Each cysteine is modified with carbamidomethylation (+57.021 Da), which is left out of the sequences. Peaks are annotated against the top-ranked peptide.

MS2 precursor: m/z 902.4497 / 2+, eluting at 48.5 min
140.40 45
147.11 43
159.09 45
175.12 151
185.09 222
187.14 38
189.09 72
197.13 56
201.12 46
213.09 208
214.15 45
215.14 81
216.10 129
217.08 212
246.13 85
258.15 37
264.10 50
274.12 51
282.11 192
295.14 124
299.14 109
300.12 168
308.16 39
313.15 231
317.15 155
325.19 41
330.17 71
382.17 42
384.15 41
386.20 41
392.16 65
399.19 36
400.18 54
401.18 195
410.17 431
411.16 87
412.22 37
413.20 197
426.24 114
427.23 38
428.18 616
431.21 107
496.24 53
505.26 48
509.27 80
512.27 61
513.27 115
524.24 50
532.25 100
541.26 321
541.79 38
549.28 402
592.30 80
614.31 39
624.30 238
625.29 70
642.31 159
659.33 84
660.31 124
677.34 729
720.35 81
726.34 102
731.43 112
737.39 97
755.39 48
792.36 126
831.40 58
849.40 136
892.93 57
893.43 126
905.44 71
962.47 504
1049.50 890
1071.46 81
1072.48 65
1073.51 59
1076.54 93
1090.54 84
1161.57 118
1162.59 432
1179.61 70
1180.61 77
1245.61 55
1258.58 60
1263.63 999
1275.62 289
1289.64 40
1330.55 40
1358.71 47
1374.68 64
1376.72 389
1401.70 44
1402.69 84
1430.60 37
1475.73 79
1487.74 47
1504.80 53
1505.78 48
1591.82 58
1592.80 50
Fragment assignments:
175.12  y1+ +R
549.28  y4+ +PNY
677.34  y5+ +Q
792.36  y6+ +D
905.44  y7+ +L
962.47  y8+ +G
1049.50  y9+ +S
1162.59  y10+ +I
1263.63  y11+ +T
1376.72  y12+ +I
1591.82  y14+ +SQ
213.09  b2+ +DP
300.12  b3+ +S
428.18  b4+ +Q
541.26  b5+ +I
642.31  b6+ +T
755.39  b7+ +I
532.25  y4-NH3+
660.31  y5-NH3+
1245.61  y11-H2O+
1358.71  y12-H2O+
1487.74  y13-NH3+
282.11  b3-H2O+
410.17  b4-H2O+
524.24  b5-NH3+
624.30  b6-H2O+
737.39  b7-H2O+
185.09  a2+
400.18  a4+
513.27  a5+
614.31  a6+
187.14  int(IT-CO)
197.13  int(IT-H2O)
201.12  int(IS)
215.14  int(IT)
216.10  int(SQ)
258.15  int(ISG)
295.14  int(PSQ-H2O)
313.15  int(PSQ)
426.24  int(PSQI)
Likeliest peptide: DPSQITISGLDQPNYR
Probability: 99%
Modifications: none
Elemental formula: C77H122N22O28
Monoisotopic mass: 1802.8799 Da
Error: +2.7 ppm
Intensity explained: 66%
Bond coverage: 12 of 15
Precursor neutral mass: 1802.885 Da
Residues whose order the peaks leave open: D1-P2, P13-Y15
Probable co-eluting peptide: SEITVNAQLEQSTEQK, charge 2, m/z 902.95; its peaks: y1+ 147.11, b2+ 217.08, b3+ 330.17, b4+ 431.21, y4+ 505.26, y5+ 592.30, y6+ 720.35, y7+ 849.40, y9+ 1090.54, y10+ 1161.57, y11+ 1275.62, y12+ 1374.68, y13+ 1475.73

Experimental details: Cleavage enzyme: trypsin. Tandem mass spectra were obtained by HCD.